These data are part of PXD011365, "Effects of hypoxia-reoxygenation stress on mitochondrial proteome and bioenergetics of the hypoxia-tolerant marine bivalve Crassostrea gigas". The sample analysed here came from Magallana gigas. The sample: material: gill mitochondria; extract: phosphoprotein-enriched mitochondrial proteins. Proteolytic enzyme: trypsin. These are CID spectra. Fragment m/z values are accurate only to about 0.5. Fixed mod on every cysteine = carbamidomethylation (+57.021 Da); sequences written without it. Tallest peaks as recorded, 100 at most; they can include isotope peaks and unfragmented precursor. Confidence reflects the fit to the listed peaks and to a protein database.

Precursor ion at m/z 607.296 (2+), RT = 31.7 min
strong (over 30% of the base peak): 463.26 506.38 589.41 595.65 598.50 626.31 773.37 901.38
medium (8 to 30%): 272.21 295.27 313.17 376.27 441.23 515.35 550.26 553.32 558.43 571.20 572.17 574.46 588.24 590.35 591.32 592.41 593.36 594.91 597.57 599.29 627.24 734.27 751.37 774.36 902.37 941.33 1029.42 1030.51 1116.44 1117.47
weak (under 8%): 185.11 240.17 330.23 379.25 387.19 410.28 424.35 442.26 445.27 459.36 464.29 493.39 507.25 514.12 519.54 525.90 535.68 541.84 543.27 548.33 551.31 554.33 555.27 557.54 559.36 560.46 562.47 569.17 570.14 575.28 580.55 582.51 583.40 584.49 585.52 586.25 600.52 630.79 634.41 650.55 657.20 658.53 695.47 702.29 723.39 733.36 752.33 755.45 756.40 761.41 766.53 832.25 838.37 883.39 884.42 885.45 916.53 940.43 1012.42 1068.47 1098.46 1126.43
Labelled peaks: y3 +TQK at 376.27, y4 +S at 463.26, y5 +Y at 626.31, y6 +F at 773.37, y7 +Q at 901.38, y8 +Q at 1029.42, y8(2+) at 515.35, y9 +S at 1116.44, b2 +PS at 185.11, b3 +Q at 313.17, b4 +Q at 441.23, b5 +F at 588.24, b6 +Y at 751.37, b7 +S at 838.37, y4-H2O at 445.27, y6-H2O at 755.45, y7-H2O at 883.39, y7-NH3 at 884.42, y8-NH3 at 1012.42, y8-H2O(2+) at 506.38, y9-H2O at 1098.46, b3-H2O at 295.27, b5-NH3 at 571.20, b6-H2O at 733.36, b6-NH3 at 734.27, precursor-H2O(2+) at 598.50, y4 13C at 464.29, y5 13C at 627.24, b6 13C at 752.33, y6 13C at 774.36, y7 13C at 902.37, y8 13C at 1030.51, y9 13C at 1117.47
Call: PSQQFYSTQK
P(correct): 99%
Lower-ranked matches: none
Modifications: none; Share of listed intensity explained: 51%; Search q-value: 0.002; Specificity: one end was not made by the enzyme; Order not shown by the fragments: T8-K10